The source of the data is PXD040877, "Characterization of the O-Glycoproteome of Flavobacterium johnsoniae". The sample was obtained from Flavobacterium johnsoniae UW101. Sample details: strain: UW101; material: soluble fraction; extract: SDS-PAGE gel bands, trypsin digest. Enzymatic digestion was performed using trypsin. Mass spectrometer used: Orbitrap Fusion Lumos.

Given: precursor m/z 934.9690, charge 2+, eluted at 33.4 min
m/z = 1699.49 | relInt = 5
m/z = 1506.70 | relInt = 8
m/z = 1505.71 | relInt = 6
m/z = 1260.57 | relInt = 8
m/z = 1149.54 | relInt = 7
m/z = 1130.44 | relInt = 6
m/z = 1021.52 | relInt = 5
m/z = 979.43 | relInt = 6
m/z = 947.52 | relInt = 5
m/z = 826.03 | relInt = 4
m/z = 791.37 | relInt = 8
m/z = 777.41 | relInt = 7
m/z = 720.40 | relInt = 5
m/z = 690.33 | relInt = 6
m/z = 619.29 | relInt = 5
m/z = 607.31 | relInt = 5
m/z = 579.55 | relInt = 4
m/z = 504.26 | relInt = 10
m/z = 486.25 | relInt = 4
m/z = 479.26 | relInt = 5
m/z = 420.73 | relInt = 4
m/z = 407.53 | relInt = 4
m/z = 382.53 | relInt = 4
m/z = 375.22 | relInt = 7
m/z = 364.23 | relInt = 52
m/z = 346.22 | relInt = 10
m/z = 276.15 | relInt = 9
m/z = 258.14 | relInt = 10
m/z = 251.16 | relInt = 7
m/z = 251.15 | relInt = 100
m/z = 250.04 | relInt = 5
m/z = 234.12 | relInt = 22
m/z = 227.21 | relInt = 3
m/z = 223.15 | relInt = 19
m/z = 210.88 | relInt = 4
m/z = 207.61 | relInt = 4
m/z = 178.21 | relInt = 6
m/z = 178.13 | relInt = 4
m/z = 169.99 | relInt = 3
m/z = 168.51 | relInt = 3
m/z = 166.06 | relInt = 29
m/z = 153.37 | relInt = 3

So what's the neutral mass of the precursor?
That works out to 1867.923 Da: (m/z − 1.00728) × 2.

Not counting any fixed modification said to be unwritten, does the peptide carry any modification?
No reportable modification.

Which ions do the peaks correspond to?
a2: 223.15
b2: 251.15
y2-H2O: 258.14
y2: 276.15
b3-H2O: 346.22
b3: 364.23
y3: 375.22
internal-HIID: 479.26
y4-H2O: 486.25
y4: 504.26
y5: 619.29
y6: 690.33
b6: 720.40
b7: 777.41
y7: 791.37
b9: 947.52
y9: 979.43
y11: 1149.54
y12-NH3: 1260.57
y14: 1505.71

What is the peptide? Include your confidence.
IHIIDQGLGMTADEVEK (prob. 99%)